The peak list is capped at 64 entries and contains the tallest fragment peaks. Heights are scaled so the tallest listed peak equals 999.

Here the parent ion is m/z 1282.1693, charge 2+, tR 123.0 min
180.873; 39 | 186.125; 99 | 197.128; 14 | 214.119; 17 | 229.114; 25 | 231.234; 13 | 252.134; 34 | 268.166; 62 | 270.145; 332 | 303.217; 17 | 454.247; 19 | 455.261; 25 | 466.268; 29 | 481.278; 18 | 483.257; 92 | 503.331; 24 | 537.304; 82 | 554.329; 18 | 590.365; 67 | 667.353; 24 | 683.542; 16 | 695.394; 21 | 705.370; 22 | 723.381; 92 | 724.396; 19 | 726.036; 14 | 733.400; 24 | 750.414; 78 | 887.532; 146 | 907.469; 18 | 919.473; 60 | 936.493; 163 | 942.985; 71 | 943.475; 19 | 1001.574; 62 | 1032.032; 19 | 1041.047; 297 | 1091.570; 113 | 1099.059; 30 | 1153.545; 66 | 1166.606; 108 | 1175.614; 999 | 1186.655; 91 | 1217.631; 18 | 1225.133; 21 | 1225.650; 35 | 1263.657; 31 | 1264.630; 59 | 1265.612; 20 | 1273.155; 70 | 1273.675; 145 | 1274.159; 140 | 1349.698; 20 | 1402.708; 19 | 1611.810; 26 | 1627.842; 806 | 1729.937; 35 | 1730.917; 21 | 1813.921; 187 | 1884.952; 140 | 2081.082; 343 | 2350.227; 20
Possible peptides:
  NVPATPVAWPSQEGQNPSLSSIRK (prob. 99%)
Modifications: none; Chemical formula: C112H179N33O36; Theoretical neutral mass: 2562.3190 Da; Matched intensity: 82%; Bonds covered: 12 of 23; From protein: Carbamoyl-phosphate synthase [ammonia], mitochondrial (Cps1, Q8C196); Species: Mus musculus
Interpreted peaks:
180.873; 39 = unknown | 186.125; 99 = a2 | 197.128; 14 = VP internal | 214.119; 17 = b2 | 229.114; 25 = unknown | 231.234; 13 = unknown | 252.134; 34 = PAT-18 internal | 268.166; 62 = VPA internal | 270.145; 332 = PAT internal | 303.217; 17 = y2 | 454.247; 19 = PVAW internal | 455.261; 25 = a5 | 466.268; 29 = PATPV internal | 481.278; 18 = unknown | 483.257; 92 = b5 | 503.331; 24 = y4 | 537.304; 82 = PATPVA internal | 554.329; 18 = unknown | 590.365; 67 = y5 | 667.353; 24 = unknown | 683.542; 16 = unknown | 695.394; 21 = unknown | 705.370; 22 = unknown | 723.381; 92 = unknown | 724.396; 19 = unknown | 726.036; 14 = unknown | 733.400; 24 = unknown | 750.414; 78 = b8 | 887.532; 146 = y8 | 907.469; 18 = y16^2+ | 919.473; 60 = b9-17 | 936.493; 163 = b9 | 942.985; 71 = y17^2+ | 943.475; 19 = unknown | 1001.574; 62 = y9 | 1032.032; 19 = y19-18^2+ | 1041.047; 297 = y19^2+ | 1091.570; 113 = y20^2+ | 1099.059; 30 = unknown | 1153.545; 66 = unknown | 1166.606; 108 = y22-18^2+ | 1175.614; 999 = y22^2+ | 1186.655; 91 = y11 | 1217.631; 18 = unknown | 1225.133; 21 = unknown | 1225.650; 35 = unknown | 1263.657; 31 = unknown | 1264.630; 59 = unknown | 1265.612; 20 = unknown | 1273.155; 70 = prec-18^2+ | 1273.675; 145 = unknown | 1274.159; 140 = unknown | 1349.698; 20 = unknown | 1402.708; 19 = unknown | 1611.810; 26 = unknown | 1627.842; 806 = y15 | 1729.937; 35 = unknown | 1730.917; 21 = unknown | 1813.921; 187 = y16 | 1884.952; 140 = y17 | 2081.082; 343 = y19 | 2350.227; 20 = y22

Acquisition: Derived from Mus musculus. Proteolytic enzyme: trypsin. Which instrument and fragmentation? Q Exactive and HCD.